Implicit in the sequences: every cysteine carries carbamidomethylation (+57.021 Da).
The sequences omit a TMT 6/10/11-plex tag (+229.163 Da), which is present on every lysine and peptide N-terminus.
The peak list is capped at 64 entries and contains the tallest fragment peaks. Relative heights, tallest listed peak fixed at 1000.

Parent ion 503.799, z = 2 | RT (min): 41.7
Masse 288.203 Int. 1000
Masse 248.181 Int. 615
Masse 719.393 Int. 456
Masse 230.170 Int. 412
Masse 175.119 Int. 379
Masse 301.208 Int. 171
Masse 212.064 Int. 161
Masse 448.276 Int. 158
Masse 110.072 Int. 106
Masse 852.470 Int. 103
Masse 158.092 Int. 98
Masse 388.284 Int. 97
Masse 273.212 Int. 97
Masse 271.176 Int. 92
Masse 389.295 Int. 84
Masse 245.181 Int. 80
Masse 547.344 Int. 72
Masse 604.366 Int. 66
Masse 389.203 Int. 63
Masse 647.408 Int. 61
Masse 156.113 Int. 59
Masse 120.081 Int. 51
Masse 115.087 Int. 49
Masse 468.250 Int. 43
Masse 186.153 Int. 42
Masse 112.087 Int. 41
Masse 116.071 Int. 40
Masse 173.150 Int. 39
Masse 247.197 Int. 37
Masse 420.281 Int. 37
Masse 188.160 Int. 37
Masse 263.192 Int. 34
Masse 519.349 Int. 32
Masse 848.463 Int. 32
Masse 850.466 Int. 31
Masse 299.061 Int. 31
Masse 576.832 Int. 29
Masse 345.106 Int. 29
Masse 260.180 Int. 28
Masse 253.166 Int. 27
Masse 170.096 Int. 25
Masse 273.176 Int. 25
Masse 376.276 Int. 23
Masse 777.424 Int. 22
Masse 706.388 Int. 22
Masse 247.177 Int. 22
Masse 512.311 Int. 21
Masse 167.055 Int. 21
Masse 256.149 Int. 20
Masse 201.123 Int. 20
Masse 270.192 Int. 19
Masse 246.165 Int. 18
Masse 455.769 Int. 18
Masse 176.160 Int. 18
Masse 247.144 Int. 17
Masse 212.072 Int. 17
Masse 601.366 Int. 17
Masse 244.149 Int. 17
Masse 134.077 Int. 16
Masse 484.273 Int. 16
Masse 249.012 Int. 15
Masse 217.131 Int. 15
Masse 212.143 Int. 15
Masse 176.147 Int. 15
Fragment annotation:
mz,ion
175.119,y1
288.203,y2
706.388,y6
301.208,b1
448.276,b2
547.344,b3
604.366,b4
719.393,b5
158.092,y1-NH3
270.192,y2-H2O
271.176,y2-NH3
273.212,a1
420.281,a2
519.349,a3
247.144,int(FV)
112.087,imm R-NH3
120.081,imm F
230.170,intact tag
Peptide matches:
  AFVGDIR [99%]
Formula: C43[13C]4H76N11[15N]O12; Monoisotopic mass: 1005.5810 Da; Intensity explained: 58%; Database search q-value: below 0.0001; Source protein: Phosphoribosylformylglycinamidine cyclo-ligase (purM, Q31PY7); Precursor neutral mass: 1005.583 Da

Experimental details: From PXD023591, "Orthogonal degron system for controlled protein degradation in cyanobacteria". The origin of the sample is Synechococcus elongatus PCC 7942 = FACHB-805. Conditions of this sample: strain: PCC 7942; method: TMT labelling, nanoLC-MS/MS Q Exactive HF-X, HCD DDA; mixed conditions: uninduced, 2 h induced, 4 h induced degron system (3 replicates each). Enzyme: trypsin.